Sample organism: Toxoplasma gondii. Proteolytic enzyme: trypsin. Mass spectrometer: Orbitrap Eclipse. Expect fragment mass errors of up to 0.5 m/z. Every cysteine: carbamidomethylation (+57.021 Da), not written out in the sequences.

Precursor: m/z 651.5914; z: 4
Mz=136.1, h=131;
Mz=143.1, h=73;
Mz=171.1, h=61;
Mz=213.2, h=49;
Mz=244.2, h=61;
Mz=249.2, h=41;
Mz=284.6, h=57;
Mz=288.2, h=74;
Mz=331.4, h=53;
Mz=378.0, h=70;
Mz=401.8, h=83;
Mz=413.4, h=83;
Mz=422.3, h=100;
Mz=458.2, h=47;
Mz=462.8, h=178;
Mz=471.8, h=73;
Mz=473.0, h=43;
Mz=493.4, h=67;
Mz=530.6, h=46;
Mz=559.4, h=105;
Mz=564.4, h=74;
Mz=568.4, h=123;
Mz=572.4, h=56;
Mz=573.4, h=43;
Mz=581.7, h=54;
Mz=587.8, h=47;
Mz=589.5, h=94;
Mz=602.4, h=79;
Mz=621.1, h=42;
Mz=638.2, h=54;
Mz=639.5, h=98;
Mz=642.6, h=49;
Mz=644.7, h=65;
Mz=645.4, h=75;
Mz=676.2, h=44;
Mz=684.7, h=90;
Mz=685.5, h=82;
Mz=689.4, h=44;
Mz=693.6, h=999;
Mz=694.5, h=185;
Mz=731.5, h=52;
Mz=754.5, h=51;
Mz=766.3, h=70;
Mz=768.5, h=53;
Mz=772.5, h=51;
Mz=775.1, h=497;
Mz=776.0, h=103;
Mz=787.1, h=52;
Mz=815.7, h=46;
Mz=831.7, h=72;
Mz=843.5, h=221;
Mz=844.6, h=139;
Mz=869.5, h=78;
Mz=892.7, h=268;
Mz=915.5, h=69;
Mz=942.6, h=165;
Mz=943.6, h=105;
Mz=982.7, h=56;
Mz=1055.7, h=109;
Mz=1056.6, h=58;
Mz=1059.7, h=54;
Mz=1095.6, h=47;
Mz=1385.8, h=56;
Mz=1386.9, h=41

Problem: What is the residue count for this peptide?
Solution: The peptide is 23 residues long.

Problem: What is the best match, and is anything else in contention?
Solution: QRAESISAVLYPNDNTLEGKELR
Confidence: confident
Other possibilities: none in contention

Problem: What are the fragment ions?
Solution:
136.1: Imm-Y
143.1: b2^2
288.2: y2
413.4: b8-H2O^2
422.3: b8^2
462.8: y12^3 or b9-H2O^2
471.8: b9^2
572.4: b5
602.4: y5
684.7: y12-H2O^2 or y12-NH3^2
693.6: y12^2
731.5: y6
754.5: b7-H2O
772.5: b7
775.1: y13^2
831.7: y14^2
843.5: b8
844.6: y7
942.6: b9
943.6: b9 isotope
1055.7: b10
1056.6: b10 isotope
1059.7: y9
1385.8: y12
1386.9: y12 isotope

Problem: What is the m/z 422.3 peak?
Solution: m/z 422.3 represents b8^2, namely the first 8 residues (QRAESISA), charge 2+.

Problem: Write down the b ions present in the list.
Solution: b2, b5, b7, b8, b9 and b10.

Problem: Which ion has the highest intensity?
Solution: The peak at m/z 693.6 is y12^2: the last 12 residues (PNDNTLEGKELR), charge 2+.